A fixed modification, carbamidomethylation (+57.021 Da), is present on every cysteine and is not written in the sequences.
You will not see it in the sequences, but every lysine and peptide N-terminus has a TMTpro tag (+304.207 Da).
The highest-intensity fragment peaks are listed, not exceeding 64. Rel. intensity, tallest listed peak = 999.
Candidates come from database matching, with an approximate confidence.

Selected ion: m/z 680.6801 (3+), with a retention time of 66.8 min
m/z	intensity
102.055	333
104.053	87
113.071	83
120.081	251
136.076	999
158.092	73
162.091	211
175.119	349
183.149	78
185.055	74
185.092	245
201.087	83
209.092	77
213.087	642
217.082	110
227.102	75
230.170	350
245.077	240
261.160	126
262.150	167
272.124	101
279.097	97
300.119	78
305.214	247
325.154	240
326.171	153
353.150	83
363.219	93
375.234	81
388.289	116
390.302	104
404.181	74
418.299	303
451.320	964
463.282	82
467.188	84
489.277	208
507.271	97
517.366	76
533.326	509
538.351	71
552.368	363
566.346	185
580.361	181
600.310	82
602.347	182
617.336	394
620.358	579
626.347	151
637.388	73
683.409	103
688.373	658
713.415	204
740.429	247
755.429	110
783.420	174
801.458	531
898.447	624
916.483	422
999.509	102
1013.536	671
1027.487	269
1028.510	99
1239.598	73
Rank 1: IDSYDEPDLAQNLSR (0.99)
PTMs: only the fixed ones; Formula: C81[13C]7H139N21[15N]2O32; Calculated mass: 2039.0132 Da; Precursor error: +2.6 ppm; Cleavages seen: 14 of 14; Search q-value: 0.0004
Peak annotations:
102.055	333	Imm-E
104.053	87	n/a
113.071	83	n/a
120.081	251	n/a
136.076	999	Imm-Y
158.092	73	y1-NH3
162.091	211	n/a
175.119	349	y1
183.149	78	n/a
185.055	74	n/a
185.092	245	internal-PD-CO
201.087	83	n/a
209.092	77	internal-EP-H2O
213.087	642	internal-PD
217.082	110	internal-DE-CO
227.102	75	internal-EP
230.170	350	n/a
245.077	240	internal-DE
261.160	126	n/a
262.150	167	y2
272.124	101	n/a
279.097	97	internal-YD
300.119	78	n/a
305.214	247	tag ion
325.154	240	n/a
326.171	153	internal-PDL
353.150	83	n/a
363.219	93	n/a
375.234	81	y3
388.289	116	n/a
390.302	104	a1
404.181	74	n/a
418.299	303	b1
451.320	964	n/a
463.282	82	n/a
467.188	84	n/a
489.277	208	y4
507.271	97	y9(2+)
517.366	76	n/a
533.326	509	b2
538.351	71	n/a
552.368	363	n/a
566.346	185	n/a
580.361	181	n/a
600.310	82	y5-NH3
602.347	182	b3-H2O
617.336	394	y5
620.358	579	b3
626.347	151	n/a
637.388	73	n/a
683.409	103	n/a
688.373	658	y6
713.415	204	n/a
740.429	247	n/a
755.429	110	a4
783.420	174	b4
801.458	531	y7
898.447	624	b5
916.483	422	y8
999.509	102	n/a
1013.536	671	y9
1027.487	269	b6
1028.510	99	n/a
1239.598	73	y11-H2O

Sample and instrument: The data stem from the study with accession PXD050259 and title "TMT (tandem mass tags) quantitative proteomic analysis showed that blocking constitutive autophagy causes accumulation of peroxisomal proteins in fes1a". The sample comes from Arabidopsis thaliana. Recorded for this sample: material: seedlings; medium: MS solid medium. Proteins were digested with trypsin. These are HCD spectra acquired on Q Exactive HF.